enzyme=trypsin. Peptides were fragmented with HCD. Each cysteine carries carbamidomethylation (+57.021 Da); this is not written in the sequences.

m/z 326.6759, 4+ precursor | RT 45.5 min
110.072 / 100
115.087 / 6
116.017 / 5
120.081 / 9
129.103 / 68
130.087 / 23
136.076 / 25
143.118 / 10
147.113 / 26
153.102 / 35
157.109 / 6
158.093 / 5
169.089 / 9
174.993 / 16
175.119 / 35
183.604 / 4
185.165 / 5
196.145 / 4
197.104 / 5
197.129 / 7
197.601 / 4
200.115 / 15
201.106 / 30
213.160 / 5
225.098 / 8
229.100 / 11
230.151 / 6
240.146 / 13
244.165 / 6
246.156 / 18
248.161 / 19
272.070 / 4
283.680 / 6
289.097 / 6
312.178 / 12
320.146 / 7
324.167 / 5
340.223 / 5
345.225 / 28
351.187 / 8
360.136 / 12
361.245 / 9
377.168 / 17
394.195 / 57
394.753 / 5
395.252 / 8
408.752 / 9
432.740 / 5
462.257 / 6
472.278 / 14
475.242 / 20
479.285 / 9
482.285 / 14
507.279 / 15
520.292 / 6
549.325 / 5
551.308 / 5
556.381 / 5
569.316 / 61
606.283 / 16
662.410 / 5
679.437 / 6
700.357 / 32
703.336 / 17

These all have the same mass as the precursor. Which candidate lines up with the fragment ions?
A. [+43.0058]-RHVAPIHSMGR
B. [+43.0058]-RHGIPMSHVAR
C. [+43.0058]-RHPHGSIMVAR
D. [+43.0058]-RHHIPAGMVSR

Choice B ([+43.0058]-RHGIPMSHVAR). Match counts for b and y ions: 5 for A, 11 for B, 5 for C and 3 for D.

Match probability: 99%
Assignments: 110.072 H immonium, 157.109 y1-H2O, 158.093 y1-NH3, 169.089 b2^2, 175.119 y1, 197.104 internal SH-CO, 197.601 b3^2, 200.115 b1, 201.106 internal PM-CO, 225.098 internal SH, 229.100 internal PM, 246.156 y2, 320.146 b2-NH3, 324.167 internal SHV, 345.225 y3, 377.168 b3-NH3, 394.195 b3, 479.285 a4, 482.285 y4, 507.279 b4, 551.308 y5-H2O, 569.316 y5, 700.357 y6